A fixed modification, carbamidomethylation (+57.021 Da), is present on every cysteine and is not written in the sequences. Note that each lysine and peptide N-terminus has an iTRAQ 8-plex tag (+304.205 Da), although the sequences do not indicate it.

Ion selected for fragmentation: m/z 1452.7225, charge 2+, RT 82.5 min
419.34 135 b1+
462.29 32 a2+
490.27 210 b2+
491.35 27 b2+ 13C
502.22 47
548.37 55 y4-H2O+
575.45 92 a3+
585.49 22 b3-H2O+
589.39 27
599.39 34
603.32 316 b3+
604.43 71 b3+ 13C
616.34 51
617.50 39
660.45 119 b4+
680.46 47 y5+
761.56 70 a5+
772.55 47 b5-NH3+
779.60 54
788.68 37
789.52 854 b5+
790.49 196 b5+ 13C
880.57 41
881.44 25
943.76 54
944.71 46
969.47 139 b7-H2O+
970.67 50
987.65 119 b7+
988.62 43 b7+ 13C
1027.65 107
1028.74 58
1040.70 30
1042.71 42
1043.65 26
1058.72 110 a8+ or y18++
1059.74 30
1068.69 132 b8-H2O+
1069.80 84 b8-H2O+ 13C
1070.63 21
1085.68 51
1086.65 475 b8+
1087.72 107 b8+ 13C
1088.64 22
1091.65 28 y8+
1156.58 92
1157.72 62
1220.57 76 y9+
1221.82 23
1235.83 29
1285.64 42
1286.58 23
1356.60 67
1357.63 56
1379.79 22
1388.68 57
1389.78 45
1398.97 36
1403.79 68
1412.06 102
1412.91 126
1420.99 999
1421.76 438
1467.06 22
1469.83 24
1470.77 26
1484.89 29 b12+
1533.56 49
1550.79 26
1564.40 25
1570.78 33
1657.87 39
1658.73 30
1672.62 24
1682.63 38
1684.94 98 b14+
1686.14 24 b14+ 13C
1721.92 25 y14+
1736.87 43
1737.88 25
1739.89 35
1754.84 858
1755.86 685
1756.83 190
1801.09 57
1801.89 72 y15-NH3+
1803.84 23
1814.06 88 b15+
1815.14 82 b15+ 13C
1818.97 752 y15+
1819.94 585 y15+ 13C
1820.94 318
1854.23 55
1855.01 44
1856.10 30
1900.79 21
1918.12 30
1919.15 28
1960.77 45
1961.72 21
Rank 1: NAIGEPTVPSTLAEEFTYNPFM[+15.9949]R, secure
Mods: oxidation on M22 | Bond coverage: 12 of 22 | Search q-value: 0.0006 | Source protein: Hydroxyacylglutathione hydrolase, mitochondrial (Hagh, O35952) | Precursor neutral mass: 2903.430 Da | Order taken from the database: P6-T7, S10-L12, A13-E14, F16-Y18, N19-R23

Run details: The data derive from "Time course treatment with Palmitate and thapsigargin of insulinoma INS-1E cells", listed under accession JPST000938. Taxonomy: Rattus rattus. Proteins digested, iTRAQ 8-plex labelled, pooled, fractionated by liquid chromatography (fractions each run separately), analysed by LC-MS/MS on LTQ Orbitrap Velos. Sample details: material: INS-1E insulinoma cells; strain: INS-1E. Protein digestion was performed with trypsin. Spectra were acquired by CID fragmentation; the instrument was LTQ Orbitrap Velos. Fragment masses are of low resolution, good to about 0.5 m/z.